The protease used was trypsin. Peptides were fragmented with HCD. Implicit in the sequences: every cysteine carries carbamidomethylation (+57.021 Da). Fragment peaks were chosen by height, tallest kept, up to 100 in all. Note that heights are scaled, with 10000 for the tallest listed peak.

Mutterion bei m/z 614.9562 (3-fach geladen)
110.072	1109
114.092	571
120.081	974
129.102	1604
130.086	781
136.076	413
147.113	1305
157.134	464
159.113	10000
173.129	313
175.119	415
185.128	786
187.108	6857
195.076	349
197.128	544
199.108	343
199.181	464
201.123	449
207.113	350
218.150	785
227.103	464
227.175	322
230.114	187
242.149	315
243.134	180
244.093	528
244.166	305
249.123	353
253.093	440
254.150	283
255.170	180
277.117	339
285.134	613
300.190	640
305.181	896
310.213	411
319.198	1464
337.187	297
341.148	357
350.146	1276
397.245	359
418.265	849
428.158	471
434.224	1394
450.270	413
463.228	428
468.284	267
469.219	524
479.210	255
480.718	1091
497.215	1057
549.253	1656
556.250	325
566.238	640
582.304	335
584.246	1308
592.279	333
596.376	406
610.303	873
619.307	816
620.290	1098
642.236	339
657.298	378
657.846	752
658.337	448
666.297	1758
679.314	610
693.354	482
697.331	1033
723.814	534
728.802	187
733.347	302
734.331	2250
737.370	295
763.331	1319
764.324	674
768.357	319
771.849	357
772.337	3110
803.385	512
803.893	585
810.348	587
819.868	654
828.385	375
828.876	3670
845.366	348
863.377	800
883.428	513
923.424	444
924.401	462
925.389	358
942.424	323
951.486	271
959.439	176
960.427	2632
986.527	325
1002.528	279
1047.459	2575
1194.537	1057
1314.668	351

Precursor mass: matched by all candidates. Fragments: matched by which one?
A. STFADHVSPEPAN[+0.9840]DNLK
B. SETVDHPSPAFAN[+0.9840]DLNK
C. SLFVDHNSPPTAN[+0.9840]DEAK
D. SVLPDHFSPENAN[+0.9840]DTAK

D: SVLPDHFSPENAN[+0.9840]DTAK. Counting the matched b and y ions gives 4 for A, 2 for B, 3 for C and 20 for D.

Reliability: 98%
Peak identities:
| m/z | ion |
|---|---|
| 159.113 | a(2) |
| 187.108 | b(2) |
| 828.876 | y(15)++ |
| 772.337 | y(14)++ |
| 960.427 | y(9) |
| 1047.459 | y(10) |
| 734.331 | y(7) |
| 666.297 | y(12)++ |
| 549.253 | y(5) |
| 129.102 | y(1)-H2O |
| 319.198 | y(3) |
| 434.224 | y(4) |
| 763.331 | y(14)-H2O++ |
| 584.246 | internal PDHFS |
| 147.113 | y(1) |
| 350.146 | internal PDH |
| 110.072 | imm H |
| 620.290 | y(6) |
| 480.718 | y(9)++ |
| 497.215 | internal PDHF |
| 1194.537 | y(11) |
| 120.081 | imm F |
| 863.377 | y(8) |
| 218.150 | y(2) |
| 130.086 | y(1)-NH3 |
| 819.868 | y(15)-H2O++ |
| 300.190 | b(3) |
| 285.134 | internal HF |
| 723.814 | y(13)++ |
| 244.093 | internal EN |
| 469.219 | internal HFSP |
| 883.428 | b(8) |
| 227.103 | internal PE |
| 201.123 | y(2)-NH3 |
| 253.093 | internal DH |
| 463.228 | internal LPDH |
| 310.213 | internal VLP |
| 657.298 | y(12)-H2O++ |
| 397.245 | b(4) |
| 341.148 | internal PEN |
| 845.366 | y(8)-H2O |
| 199.108 | internal PE-CO |
| 642.236 | internal PENAN[+0.9840]D |
| 942.424 | y(9)-H2O |